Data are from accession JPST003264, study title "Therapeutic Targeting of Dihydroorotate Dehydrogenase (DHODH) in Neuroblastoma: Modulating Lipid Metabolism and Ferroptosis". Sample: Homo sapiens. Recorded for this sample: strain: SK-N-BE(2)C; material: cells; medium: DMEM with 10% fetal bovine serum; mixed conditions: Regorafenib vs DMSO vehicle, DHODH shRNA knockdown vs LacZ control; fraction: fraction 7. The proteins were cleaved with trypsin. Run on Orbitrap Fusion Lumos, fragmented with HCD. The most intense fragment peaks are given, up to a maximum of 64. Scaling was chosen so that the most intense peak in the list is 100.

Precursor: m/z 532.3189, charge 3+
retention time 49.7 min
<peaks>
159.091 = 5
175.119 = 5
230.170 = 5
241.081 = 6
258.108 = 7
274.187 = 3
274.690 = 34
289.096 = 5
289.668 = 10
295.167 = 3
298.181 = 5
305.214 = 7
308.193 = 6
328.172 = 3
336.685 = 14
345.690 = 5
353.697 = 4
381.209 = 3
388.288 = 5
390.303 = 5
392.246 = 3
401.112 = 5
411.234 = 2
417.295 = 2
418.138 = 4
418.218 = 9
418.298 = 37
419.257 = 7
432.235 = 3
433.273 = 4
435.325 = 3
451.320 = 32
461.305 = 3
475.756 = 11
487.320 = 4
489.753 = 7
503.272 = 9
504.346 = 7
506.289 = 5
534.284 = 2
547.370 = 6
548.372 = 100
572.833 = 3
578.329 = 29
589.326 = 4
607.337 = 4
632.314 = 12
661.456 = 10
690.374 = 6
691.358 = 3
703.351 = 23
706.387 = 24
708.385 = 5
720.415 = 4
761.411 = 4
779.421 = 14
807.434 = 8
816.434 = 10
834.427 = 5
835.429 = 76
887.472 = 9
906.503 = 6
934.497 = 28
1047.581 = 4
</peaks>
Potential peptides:
* (tmtpro)-IC(cam)QEVLPK(tmtpro): secure, 99%
Modified residues: a TMTpro tag on the N-terminus, carbamidomethylation on C2 and a TMTpro tag on K8 | Formula: C59[13C]14H125N13[15N]4O19S | Calculated mass: 1593.9409 Da | Cleavages seen: 7 of 7 | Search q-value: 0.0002 | Source protein: Protein NipSnap homolog 2 (NIPSNAP2, O75323) | Protein positions: 92-99 | Precursor neutral mass: 1593.935 Da | Order not fixed by the main ion series: none
Peaks accounted for: [(258.108, "int. QE"), (274.690, "y2++"), (289.096, "int. C(cam)Q"), (305.214, "whole tag"), (390.303, "a1"), (418.138, "int. C(cam)QE"), (418.298, "b1"), (451.320, "y1"), (548.372, "y2"), (578.329, "b2"), (589.326, "y7++"), (661.456, "y3"), (706.387, "b3"), (807.434, "a4"), (835.429, "b4"), (906.503, "a5"), (934.497, "b5"), (1047.581, "b6")]